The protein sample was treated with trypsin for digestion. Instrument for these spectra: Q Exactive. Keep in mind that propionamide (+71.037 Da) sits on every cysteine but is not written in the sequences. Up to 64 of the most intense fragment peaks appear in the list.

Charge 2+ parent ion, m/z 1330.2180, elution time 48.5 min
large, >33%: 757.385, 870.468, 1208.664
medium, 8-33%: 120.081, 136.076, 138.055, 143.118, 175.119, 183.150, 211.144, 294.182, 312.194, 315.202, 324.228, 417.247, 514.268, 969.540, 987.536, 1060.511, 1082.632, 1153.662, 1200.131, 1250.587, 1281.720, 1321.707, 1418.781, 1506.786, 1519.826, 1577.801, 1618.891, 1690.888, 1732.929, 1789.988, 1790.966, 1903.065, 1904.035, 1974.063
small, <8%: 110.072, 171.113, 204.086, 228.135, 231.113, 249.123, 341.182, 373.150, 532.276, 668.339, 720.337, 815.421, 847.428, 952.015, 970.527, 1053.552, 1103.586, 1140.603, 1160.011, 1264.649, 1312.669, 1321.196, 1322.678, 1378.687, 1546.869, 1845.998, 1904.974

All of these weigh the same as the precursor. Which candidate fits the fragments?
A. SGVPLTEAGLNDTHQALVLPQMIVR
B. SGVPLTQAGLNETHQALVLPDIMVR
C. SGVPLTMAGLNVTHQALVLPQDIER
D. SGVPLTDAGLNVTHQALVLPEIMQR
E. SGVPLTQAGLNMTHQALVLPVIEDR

The peptide is SGVPLTMAGLNVTHQALVLPQDIER (C). How many b and y ions match? 4 for A, 4 for B, 26 for C, 4 for D and 5 for E.

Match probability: 0.99
Peak labels:
110.072	Imm-H
143.118	internal GL-CO
171.113	internal GL
175.119	y1
183.150	internal PL-CO
211.144	internal PL
228.135	internal LN
294.182	internal PLT-H2O
312.194	internal PLT
341.182	b4
417.247	y3
514.268	y4-H2O
532.276	y4
668.339	b7-H2O
757.385	b8
870.468	y7
952.015	b19^2
969.540	y8
987.536	y18^2
1082.632	y9
1103.586	y20^2
1140.603	b12
1153.662	y10
1200.131	y22-NH3^2
1208.664	y22^2
1281.720	y11
1321.196	precursor-H2O^2
1321.707	precursor-NH3^2
1418.781	y12
1506.786	b15
1519.826	y13
1577.801	b16
1618.891	y14
1690.888	b17
1732.929	y15
1789.988	b18
1845.998	y16
1903.065	b19
1974.063	y18